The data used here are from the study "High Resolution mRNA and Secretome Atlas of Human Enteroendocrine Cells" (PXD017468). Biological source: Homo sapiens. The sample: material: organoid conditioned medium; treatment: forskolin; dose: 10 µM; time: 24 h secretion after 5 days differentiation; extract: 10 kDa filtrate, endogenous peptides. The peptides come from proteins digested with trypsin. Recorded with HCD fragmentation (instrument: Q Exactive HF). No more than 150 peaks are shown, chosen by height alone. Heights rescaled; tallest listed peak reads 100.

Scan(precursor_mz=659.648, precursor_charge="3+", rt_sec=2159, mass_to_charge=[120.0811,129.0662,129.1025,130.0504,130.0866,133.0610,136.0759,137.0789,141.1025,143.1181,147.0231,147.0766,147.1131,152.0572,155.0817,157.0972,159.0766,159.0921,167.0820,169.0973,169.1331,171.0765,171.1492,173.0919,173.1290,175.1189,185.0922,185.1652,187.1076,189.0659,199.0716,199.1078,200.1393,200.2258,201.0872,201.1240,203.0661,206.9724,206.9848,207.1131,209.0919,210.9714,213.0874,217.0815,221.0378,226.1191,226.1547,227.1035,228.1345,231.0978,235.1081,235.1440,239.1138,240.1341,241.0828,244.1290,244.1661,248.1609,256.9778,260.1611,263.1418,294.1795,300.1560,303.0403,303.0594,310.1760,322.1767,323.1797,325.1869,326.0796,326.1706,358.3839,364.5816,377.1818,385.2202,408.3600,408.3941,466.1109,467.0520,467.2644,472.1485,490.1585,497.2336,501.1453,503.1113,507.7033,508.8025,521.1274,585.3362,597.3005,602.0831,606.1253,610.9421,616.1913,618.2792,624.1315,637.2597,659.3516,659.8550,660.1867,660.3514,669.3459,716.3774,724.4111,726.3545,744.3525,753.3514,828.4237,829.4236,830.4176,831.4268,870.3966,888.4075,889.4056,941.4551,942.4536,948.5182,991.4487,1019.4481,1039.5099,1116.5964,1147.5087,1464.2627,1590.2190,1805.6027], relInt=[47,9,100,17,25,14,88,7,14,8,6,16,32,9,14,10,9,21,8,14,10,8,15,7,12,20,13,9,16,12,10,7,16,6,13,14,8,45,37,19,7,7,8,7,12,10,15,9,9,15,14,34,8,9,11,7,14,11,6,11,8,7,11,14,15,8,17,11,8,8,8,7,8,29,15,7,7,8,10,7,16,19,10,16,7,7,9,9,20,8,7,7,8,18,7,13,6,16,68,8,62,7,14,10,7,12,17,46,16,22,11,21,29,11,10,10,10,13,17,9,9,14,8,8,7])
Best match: EESRLESGMQNMSIHTK, 99%
Mods: none
Chemical formula: C79H133N25O30S2
Theoretical neutral mass: 1975.9092 Da
Bond coverage: 9 of 16
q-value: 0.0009
Species: Homo sapiens
Precursor neutral mass: 1975.922 Da
Peptide ends: one end was not made by the enzyme
Annotation: 129.10 y_1-H2O, 147.11 y_1, 888.41 b_8, 130.09 y_1-NH3, 830.42 y_7, 870.40 b_8-H2O, 585.34 y_5, 1019.45 b_9, 231.10 a_2, 385.22 y_3, 716.38 y_6, 1147.51 b_10, 991.45 a_9, 744.35 b_6, 241.08 b_2-H2O, 248.16 y_2, 889.41 b_8 13C, 831.43 y_7 13C, 941.46 y_8-NH3, 942.45 y_8-NH3 13C, 597.30 b_5-H2O